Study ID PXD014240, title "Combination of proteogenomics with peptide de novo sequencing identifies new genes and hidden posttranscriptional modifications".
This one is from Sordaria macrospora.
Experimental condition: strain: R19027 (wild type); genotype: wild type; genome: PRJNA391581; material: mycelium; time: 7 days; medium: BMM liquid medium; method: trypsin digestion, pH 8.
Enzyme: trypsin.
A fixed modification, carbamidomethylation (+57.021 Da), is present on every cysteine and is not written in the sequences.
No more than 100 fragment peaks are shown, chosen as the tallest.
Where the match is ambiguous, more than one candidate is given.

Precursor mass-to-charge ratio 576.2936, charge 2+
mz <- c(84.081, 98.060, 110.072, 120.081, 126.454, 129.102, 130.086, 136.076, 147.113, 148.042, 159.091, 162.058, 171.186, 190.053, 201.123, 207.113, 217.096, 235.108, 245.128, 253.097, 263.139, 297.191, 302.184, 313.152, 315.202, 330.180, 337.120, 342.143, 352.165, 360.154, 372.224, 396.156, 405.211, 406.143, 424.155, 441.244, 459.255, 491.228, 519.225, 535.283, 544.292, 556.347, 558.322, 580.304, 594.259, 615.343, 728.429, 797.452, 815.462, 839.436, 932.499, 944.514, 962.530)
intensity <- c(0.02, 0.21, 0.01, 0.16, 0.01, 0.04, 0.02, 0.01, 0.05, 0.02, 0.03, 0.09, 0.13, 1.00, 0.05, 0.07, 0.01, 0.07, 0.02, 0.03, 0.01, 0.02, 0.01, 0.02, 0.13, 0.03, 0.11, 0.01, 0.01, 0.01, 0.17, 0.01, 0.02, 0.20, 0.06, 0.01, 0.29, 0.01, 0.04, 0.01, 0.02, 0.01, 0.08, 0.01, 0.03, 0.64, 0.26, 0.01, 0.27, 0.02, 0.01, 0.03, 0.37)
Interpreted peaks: [(147.113, "y1"), (315.202, "y3"), (372.224, "y4"), (459.255, "y5"), (558.322, "y6"), (615.343, "y7"), (728.429, "y8"), (815.462, "y9"), (962.530, "y10"), (190.053, "b1"), (337.120, "b2"), (424.155, "b3"), (594.259, "b5"), (129.102, "y1-H2O"), (130.086, "y1-NH3"), (201.123, "y2-NH3"), (297.191, "y3-H2O"), (441.244, "y5-H2O"), (797.452, "y9-H2O"), (944.514, "y10-H2O"), (360.154, "b3-CH4SO"), (406.143, "b3-H2O"), (519.225, "b4-H2O"), (162.058, "a1"), (396.156, "a3"), (544.292, "prec-CH4SO^2"), (207.113, "internal-FS-CO"), (217.096, "internal-FS-H2O"), (235.108, "internal-FS"), (313.152, "internal-SGPA"), (405.211, "internal-FSIG"), (84.081, "imm K-NH3"), (120.081, "imm F")]
Match: (ac)-M(ox)FSIGVSGPAK
Estimated confidence: 0.99
Alternative assignments: none
PTMs: acetylation on the N-terminus and oxidation on M1 | Mass error: +3.0 ppm | Bond coverage: 9 of 10 | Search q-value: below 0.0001 | From protein: Guanine nucleotide exchange factor synembryn (SMACR_04831, A0A8S8ZYK4) | Protein positions: 1-11 | Protein's organism: Sordaria macrospora | Observed mass: 1150.573 Da | Residues whose order the peaks leave open: P9-A10